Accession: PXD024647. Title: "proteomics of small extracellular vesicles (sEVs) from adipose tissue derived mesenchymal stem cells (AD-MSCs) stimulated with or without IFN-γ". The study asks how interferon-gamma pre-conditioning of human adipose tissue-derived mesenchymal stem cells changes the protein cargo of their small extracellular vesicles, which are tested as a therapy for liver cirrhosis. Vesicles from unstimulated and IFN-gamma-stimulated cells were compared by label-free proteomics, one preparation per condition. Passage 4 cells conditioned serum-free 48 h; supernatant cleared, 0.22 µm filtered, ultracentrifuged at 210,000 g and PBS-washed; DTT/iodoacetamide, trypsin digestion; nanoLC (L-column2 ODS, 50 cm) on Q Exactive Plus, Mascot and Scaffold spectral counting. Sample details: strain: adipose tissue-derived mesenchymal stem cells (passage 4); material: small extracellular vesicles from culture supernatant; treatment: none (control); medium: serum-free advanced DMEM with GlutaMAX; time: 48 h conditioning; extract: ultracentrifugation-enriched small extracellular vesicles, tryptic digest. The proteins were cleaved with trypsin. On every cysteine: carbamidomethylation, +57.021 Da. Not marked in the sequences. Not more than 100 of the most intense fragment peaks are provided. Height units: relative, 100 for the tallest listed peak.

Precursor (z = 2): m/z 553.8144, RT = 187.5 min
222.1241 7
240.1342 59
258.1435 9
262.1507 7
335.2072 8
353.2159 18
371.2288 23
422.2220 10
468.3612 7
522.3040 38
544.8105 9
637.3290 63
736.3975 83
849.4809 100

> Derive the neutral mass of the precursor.
Using (m/z − 1.00728) × 2, the mass is 1105.614 Da.

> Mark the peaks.
y2 = 262.1507, y4 = 522.3040, y5 = 637.3290, y6 = 736.3975, y7 = 849.4809, b2 = 258.1435, b3 = 371.2288, b2-18 = 240.1342, b3-18 = 353.2159, precursor-18^2 = 544.8105

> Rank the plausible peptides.
EKLVDFLSR [near certain]

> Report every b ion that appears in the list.
b2 and b3.

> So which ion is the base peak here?
Ion: y7. m/z: 849.4809. Corresponds to the last 7 residues (LVDFLSR), charge 1+.

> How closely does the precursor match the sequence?
The m/z calculates to 553.8139, so the error is +1.0 ppm.

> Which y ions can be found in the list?
y2, y4, y5, y6 and y7.